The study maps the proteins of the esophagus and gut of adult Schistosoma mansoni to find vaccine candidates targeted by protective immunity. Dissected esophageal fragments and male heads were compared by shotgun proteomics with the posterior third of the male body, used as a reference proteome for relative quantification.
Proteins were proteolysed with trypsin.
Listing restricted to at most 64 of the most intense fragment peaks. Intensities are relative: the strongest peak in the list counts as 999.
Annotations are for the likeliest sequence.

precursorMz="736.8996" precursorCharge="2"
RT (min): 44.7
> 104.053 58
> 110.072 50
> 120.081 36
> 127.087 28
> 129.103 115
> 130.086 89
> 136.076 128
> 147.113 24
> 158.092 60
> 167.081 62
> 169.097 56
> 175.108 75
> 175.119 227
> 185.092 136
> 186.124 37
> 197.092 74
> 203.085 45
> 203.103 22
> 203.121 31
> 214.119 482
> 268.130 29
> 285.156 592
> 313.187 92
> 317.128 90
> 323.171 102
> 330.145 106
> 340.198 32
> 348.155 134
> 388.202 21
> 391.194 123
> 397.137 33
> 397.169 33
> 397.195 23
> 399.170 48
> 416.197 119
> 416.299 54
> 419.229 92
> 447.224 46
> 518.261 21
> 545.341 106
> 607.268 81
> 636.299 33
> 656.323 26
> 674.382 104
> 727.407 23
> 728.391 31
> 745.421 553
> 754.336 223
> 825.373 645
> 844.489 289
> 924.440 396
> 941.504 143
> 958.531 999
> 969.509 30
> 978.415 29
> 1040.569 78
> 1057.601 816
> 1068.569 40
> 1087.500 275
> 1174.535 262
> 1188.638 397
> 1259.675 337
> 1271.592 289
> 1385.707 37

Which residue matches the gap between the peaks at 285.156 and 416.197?
The gap equals 131.041 and corresponds to methionine (M), which has a residue mass of 131.040.

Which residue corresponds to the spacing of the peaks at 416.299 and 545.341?
That is a gap of 129.042, so it matches glutamate (E) (residue mass 129.043).

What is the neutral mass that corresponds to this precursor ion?
1471.785 Da, found by subtracting 1.00728 from the m/z and multiplying the difference by 2.

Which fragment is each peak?
175.119 [y(1)]; 416.299 [y(3)]; 545.341 [y(4)]; 674.382 [y(5)]; 745.421 [y(6)]; 844.489 [y(7)]; 958.531 [y(8)]; 1057.601 [y(9)]; 1188.638 [y(10)]; 1259.675 [y(11)]; 214.119 [b(2)]; 285.156 [b(3)]; 416.197 [b(4)]; 158.092 [y(1)-NH3]; 727.407 [y(6)-H2O]; 941.504 [y(8)-NH3]; 1040.569 [y(9)-NH3]; 197.092 [b(2)-NH3]; 268.130 [b(3)-NH3]; 399.170 [b(4)-NH3]; 186.124 [a(2)]; 388.202 [a(4)]; 728.391 [precursor-NH3++]; 203.085 [internal-AM]; 313.187 [internal-VNV]; 317.128 [internal-NAM]; 104.053 [M immonium]

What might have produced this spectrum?
1. VNAMVNVAEELKR | 0.99
Likely co-fragmented peptide: TTPSYVAFTDSER/2 at m/z 737.35, with 203.103 [b(2)]; 391.194 [y(3)]; 607.268 [y(5)]; 754.336 [y(6)]; 825.373 [y(7)]; 924.440 [y(8)]; 1087.500 [y(9)]; 1174.535 [y(10)]; 1271.592 [y(11)]